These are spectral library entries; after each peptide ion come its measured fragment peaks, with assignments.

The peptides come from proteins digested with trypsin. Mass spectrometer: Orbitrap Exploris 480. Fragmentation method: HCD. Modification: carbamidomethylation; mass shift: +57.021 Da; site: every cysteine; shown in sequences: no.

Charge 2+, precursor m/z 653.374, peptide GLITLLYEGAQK
120.081	49	?
129.102	39	y1-H2O
131.081	58	?
136.076	100	immonium Y
141.102	25	?
143.118	54	a2
147.113	18	y1
159.077	37	?
169.097	32	?
171.113	19	b2
173.128	11	?
175.119	22	?
183.149	15	?
199.180	14	?
215.139	14	?
223.108	35	?
233.128	78	?
235.107	14	?
251.102	14	?
259.143	14	?
261.124	49	?
277.117	13	?
278.150	12	?
286.140	21	?
287.139	15	?
304.130	23	?
314.149	12	?
322.139	29	?
330.144	41	?
332.162	16	?
348.155	66	?
375.166	15	?
384.189	11	?
391.199	12	?
401.175	45	?
403.231	12	y4
419.193	55	?
440.179	13	?
444.223	12	?
462.235	22	?
472.218	35	?
477.266	13	?
490.228	29	?
502.263	11	?
554.261	38	?
582.236	21	?
582.340	13	?
589.293	43	?
590.275	14	?
608.271	12	?
625.297	40	?
635.277	12	?
695.336	23	y6
702.376	18	?
748.409	21	?
756.923	14	?
773.417	17	?
808.420	25	y7
812.440	29	?
921.502	12	y8
953.525	12	?
1022.550	19	y9
1162.661	14	?
1163.661	24	?
ID confidence: 99%

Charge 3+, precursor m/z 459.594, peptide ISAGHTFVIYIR
120.081	70	immonium F
129.102	27	?
130.065	12	?
132.080	11	?
136.076	60	immonium Y
147.113	20	?
158.092	11	y1-NH3
159.077	10	internal SA
159.092	13	?
167.094	19	internal GH-CO
173.128	35	a2
175.119	64	y1
185.165	10	?
187.088	10	?
187.108	9	?
195.088	26	internal GH
201.124	18	b2
205.097	9	?
207.113	94	?
216.114	11	?
217.137	30	?
228.970	21	?
234.146	14	?
244.166	15	a3
249.160	8	?
266.125	8	internal AGH
273.135	20	?
274.188	17	?
288.204	9	y2
301.130	9	?
320.124	9	?
325.163	22	?
347.227	10	?
353.157	16	internal SAGH
365.186	10	?
379.209	28	?
405.227	16	?
451.269	29	y3
454.206	15	?
488.252	10	?
494.238	12	?
495.236	9	?
515.795	38	y8-H2O++
520.256	19	?
524.802	13	y8++
544.306	14	y9-H2O++
553.313	11	y9++
564.351	36	y4
579.827	9	y10-H2O++
580.328	10	y10-H2O++ 13C
607.320	22	?
608.325	24	?
619.325	35	?
623.338	27	y11-H2O++
632.346	29	y11++
652.318	8	?
663.419	37	y5
668.343	11	?
669.350	11	?
674.386	8	?
684.303	57	?
810.485	63	y6
893.518	11	y7-H2O
911.537	100	y7
ID confidence: 99%

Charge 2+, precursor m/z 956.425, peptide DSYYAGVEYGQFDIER
129.102	9	?
131.081	13	?
136.076	68	immonium Y
147.113	10	?
159.076	23	?
173.128	64	?
175.119	10	y1
176.103	8	?
200.103	20	?
201.123	41	?
248.139	5	?
260.196	22	?
269.124	5	?
270.144	33	?
276.134	6	?
287.134	27	y2-NH3
288.156	23	?
341.182	27	?
347.171	16	?
348.118	23	b3-H2O
359.193	8	?
366.129	11	b3
376.219	7	?
401.165	5	?
417.245	10	y3
422.155	5	?
432.245	34	?
434.203	9	?
469.244	10	?
487.251	10	?
547.272	29	?
616.309	8	?
621.257	6	?
634.319	8	?
660.355	25	?
769.361	9	?
771.388	6	?
789.398	26	?
822.314	7	?
864.419	20	y7
900.428	7	?
918.440	37	?
996.443	5	?
1021.409	6	?
1027.483	22	y8
1063.485	5	?
1081.503	71	?
1156.525	35	y9
1168.476	6	?
1191.554	13	?
1192.536	29	?
1209.561	42	?
1245.561	7	?
1255.594	9	y10
1280.598	100	?
1312.616	39	y11
1383.654	26	y12
1427.668	90	?
1428.642	10	?
1538.701	16	?
1546.719	6	y13
1555.725	19	?
1626.768	9	?
1713.794	12	?
ID confidence: 99%

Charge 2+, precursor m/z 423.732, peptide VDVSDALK
120.081	6	?
129.102	15	y1-H2O
130.086	10	y1-NH3
136.076	5	?
143.118	6	?
147.113	24	y1
157.134	3	internal AL-CO
169.098	26	?
185.129	3	internal AL
187.108	58	a2
187.128	2	?
197.129	2	?
199.180	10	?
203.066	4	internal SD
215.102	55	b2
215.128	3	?
228.180	2	?
228.969	6	?
234.145	5	?
242.186	3	y2-H2O
243.164	2	?
260.197	22	y2
274.103	29	internal SDA
284.125	5	internal DVS-H2O
288.205	2	?
300.156	3	internal DAL
302.135	10	internal DVS
305.183	3	?
314.172	3	b3
331.234	23	y3
342.707	4	?
345.178	4	?
355.160	2	?
359.193	4	?
370.199	2	?
371.741	2	?
373.171	16	internal VSDA
376.220	2	?
387.186	9	internal SDAL
389.132	3	?
399.153	4	?
401.167	5	?
417.160	9	internal DVSD
446.260	15	y4
458.266	5	?
460.205	5	?
470.190	6	?
486.259	4	?
488.199	21	?
490.307	2	?
514.265	9	?
515.279	3	y5-H2O
531.290	7	?
533.293	43	y5
587.352	5	?
601.284	2	?
614.357	3	?
618.346	4	?
619.348	9	?
627.338	4	?
632.361	63	y6
729.379	9	y7-H2O
732.430	5	?
747.388	100	y7
ID confidence: 99%